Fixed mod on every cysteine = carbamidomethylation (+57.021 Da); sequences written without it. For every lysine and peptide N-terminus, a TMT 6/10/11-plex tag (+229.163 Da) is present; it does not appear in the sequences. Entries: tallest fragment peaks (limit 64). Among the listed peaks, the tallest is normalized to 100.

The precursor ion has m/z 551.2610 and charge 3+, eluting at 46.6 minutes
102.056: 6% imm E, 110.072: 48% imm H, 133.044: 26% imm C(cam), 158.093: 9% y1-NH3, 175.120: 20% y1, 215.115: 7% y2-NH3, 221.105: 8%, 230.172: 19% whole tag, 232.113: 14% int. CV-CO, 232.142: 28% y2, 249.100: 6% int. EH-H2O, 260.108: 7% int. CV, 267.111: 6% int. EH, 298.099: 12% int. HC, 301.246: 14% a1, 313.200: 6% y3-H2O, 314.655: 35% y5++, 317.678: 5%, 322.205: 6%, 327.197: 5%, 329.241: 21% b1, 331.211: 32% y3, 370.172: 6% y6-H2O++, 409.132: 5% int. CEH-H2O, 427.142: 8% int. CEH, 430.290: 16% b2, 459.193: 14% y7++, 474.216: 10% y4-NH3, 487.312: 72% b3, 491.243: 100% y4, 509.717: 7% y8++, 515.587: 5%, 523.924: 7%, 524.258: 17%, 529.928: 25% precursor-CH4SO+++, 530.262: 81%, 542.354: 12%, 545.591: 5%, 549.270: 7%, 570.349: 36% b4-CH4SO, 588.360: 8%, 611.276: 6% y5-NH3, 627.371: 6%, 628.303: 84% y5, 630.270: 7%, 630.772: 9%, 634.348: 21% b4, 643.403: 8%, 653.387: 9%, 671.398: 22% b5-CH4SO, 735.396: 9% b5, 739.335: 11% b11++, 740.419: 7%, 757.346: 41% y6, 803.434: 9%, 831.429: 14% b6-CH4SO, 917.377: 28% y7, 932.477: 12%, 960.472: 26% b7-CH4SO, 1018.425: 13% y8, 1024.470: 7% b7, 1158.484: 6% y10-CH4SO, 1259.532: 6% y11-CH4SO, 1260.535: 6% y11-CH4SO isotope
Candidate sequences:
* VTGM[Oxidation]TCEHCVGR: 0.99
PTMs: oxidation on M4
Elemental formula: C62[13C]4H111N20[15N]O22S3
Calculated monoisotopic mass: 1650.7479 Da
Intensity explained: 80%
Bonds covered: 11 of 11
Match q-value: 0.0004
Taxon: Desulfitobacterium hafniense

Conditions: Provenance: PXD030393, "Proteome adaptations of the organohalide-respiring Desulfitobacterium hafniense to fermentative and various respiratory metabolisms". Sampled organism(s): Desulfitobacterium hafniense DCB-2. The sample: strain: DCB-2; material: cells; extract: OFF-Gel peptide fraction; fraction: 09. Proteins were proteolysed with trypsin. Spectra from Orbitrap Fusion Lumos, fragmentation method HCD.